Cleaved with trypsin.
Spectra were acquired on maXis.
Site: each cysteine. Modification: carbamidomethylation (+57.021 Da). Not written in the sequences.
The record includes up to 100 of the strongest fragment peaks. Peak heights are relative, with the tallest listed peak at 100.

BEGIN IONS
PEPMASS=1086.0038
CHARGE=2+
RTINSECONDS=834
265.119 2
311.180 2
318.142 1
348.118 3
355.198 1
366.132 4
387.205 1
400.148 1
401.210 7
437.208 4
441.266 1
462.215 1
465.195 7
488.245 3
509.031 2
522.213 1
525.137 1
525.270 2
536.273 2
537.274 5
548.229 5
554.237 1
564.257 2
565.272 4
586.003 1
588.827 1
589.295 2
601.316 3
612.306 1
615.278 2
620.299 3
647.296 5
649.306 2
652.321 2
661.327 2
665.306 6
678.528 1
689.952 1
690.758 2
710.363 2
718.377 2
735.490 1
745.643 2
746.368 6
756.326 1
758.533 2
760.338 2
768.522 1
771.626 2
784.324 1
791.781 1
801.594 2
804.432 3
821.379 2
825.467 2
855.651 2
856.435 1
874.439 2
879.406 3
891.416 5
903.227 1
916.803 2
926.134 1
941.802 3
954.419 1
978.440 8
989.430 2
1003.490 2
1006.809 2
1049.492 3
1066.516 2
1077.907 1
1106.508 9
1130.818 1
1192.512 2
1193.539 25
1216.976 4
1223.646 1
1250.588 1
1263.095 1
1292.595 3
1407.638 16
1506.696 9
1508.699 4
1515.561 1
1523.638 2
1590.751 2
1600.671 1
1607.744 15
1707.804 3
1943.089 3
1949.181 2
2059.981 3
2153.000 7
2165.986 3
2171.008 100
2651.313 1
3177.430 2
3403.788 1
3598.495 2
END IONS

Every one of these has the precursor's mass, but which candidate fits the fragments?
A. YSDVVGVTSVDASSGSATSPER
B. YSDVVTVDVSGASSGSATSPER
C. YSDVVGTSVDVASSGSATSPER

B, sequence YSDVVTVDVSGASSGSATSPER. Matched ions (b and y): 10 for A, 17 for B and 10 for C.

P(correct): 99%
Ion assignments: 2171.008 (precursor), 1193.539 (y13), 1407.638 (y15), 1607.744 (y17), 1106.508 (y12), 1506.696 (y16), 978.440 (y10), 465.195 (b4), 401.210 (y3), 746.368 (b7-H2O), 665.306 (b6), 891.416 (y9), 647.296 (b6-H2O), 366.132 (b3), 1292.595 (y14), 879.406 (b8), 348.118 (b3-H2O), 488.245 (y4), 1049.492 (y11), 1590.751 (y17-NH3), 564.257 (b5), 589.295 (y5), 536.273 (a5)